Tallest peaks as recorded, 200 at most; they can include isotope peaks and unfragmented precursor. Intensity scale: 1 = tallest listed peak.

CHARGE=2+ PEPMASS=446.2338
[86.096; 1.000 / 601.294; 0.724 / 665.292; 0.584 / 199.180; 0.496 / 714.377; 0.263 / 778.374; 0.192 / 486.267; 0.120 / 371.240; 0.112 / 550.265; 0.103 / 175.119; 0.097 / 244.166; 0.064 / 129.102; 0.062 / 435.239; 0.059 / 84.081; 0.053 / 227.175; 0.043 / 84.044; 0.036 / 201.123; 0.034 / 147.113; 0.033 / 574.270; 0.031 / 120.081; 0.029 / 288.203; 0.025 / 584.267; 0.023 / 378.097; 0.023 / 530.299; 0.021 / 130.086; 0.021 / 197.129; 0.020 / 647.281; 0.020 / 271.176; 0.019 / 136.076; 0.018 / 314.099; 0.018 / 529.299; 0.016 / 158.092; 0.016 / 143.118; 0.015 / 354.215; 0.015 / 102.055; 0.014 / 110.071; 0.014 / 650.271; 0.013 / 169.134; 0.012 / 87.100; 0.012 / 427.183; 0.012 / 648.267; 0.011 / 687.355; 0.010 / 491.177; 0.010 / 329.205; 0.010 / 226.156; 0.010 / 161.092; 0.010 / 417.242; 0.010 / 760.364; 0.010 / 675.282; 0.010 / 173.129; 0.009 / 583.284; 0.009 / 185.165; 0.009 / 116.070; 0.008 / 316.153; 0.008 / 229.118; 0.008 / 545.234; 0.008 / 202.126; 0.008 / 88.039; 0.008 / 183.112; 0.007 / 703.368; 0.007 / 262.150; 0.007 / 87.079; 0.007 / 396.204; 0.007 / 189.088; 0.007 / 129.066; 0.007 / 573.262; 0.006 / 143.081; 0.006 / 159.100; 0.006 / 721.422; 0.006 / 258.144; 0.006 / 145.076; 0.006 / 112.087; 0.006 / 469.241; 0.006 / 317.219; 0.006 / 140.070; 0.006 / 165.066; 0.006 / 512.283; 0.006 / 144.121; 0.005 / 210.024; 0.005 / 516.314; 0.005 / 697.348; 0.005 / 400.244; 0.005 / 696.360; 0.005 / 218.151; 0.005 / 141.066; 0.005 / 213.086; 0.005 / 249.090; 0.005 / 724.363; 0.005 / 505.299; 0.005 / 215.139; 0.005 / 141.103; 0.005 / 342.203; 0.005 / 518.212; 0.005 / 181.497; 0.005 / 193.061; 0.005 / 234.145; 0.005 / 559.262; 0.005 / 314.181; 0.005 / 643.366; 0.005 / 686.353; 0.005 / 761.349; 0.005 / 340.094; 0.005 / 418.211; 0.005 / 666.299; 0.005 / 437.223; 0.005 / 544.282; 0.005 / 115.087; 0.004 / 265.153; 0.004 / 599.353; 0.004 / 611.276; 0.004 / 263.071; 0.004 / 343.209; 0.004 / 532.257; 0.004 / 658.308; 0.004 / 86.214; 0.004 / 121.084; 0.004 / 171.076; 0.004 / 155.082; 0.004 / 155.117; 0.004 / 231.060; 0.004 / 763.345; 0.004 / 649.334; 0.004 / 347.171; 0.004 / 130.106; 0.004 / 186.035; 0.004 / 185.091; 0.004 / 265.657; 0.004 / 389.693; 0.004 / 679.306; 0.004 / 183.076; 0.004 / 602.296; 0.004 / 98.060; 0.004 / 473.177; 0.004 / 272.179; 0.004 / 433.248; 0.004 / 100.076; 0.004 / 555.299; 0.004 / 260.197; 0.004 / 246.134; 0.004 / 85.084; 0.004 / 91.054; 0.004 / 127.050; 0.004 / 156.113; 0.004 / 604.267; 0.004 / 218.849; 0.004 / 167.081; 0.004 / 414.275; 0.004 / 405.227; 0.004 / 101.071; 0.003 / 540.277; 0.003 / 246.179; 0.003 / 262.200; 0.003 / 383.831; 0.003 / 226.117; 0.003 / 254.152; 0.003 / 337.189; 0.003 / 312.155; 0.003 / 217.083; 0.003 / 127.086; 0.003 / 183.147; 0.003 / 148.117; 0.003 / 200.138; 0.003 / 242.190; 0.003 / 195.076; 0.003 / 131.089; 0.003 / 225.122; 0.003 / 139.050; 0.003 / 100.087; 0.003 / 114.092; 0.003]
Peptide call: IIDDM[Oxidation]IR [very strong, 99%]
Calculated mass: 890.4532 Da; Precursor mass error: -0.1 ppm; Matched intensity: 79%; Protein: Peptide deformylase (KIW84_077053, A0A9D4VZQ5); Order not fixed by the main ion series: none
Interpreted peaks: imm(L/I) (86.096), imm(L/I) M+1 (87.100), imm(D) (88.039), imm(R-NH3) (112.087), y1-NH3+ (158.092), y1+ (175.119), a2+ (199.180), internal-ID-CO (201.123), internal-ID-CO M+1 (202.126), b2+ (227.175), internal-ID (229.118), internal-DD (231.060), internal-DM[Oxidation] (263.071), y2-NH3+ (271.176), y2-NH3+ M+1 (272.179), y2+ (288.203), b3+ (342.203), y3-CH4SO+ (371.240), internal-DDM[Oxidation] (378.097), y6++ (389.693), y3-NH3+ (418.211), y3+ (435.239), y4-CH4SO+ (486.267), internal-IDDM[Oxidation] (491.177), y4-H2O+ (532.257), y4+ (550.265), y5-CH4SO+ (601.294), y5-CH4SO+ M+1 (602.296), b5+ (604.267), y5-H2O+ (647.281), y5-NH3+ (648.267), y5+ (665.292), y5+ M+1 (666.299), y6-CH4SO+ (714.377), y6-H2O+ (760.364), y6-NH3+ (761.349), y6+ (778.374)

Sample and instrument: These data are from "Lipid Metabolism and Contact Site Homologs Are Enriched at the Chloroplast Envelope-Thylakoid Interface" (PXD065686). The sample was sourced from Lathyrus oleraceus. Recorded for this sample: material: chloroplast membrane fraction; extract: sucrose gradient membrane fraction, in-gel tryptic digest. Protease for the digest: trypsin. For these measurements the instrument was Orbitrap Eclipse.